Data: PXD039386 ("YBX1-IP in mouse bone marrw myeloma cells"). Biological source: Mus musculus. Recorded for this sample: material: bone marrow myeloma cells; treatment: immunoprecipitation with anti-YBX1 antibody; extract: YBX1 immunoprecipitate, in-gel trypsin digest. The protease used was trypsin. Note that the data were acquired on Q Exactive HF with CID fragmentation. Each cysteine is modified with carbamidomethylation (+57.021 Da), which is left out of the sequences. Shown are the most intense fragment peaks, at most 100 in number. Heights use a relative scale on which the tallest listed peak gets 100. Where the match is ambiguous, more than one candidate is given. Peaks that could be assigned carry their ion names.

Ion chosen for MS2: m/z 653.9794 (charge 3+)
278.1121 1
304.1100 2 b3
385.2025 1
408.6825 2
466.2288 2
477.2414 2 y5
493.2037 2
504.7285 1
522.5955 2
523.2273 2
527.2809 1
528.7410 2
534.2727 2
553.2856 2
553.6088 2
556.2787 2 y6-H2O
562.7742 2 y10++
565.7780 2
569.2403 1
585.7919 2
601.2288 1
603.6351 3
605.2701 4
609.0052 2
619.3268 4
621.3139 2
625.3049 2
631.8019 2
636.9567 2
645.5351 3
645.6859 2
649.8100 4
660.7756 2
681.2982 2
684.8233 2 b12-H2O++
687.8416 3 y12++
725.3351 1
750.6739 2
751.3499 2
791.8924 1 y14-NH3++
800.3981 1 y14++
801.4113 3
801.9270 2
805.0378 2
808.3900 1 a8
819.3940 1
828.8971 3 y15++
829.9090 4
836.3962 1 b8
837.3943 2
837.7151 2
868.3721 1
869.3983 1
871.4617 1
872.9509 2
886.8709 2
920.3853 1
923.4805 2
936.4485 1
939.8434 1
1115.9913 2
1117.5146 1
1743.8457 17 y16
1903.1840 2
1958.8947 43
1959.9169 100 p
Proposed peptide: SESGPQLHHRPCPASSGR
Match confidence: 0.90
Modifications: only the fixed ones
Molecular formula: C79H126N30O27S
Calculated monoisotopic mass: 1958.9129 Da
Mass error: +1.7 ppm
Protein match: Phosphatidylinositol-3,5-bisphosphate 3-phosphatase MTMR3 (Mtmr3, Q8K296)
Position in protein: 854-871
Protein's organism: Mus musculus
Residues the ladder does not order: S1-E2, P5-Q6, L7-H8, H9-P13, A14-R18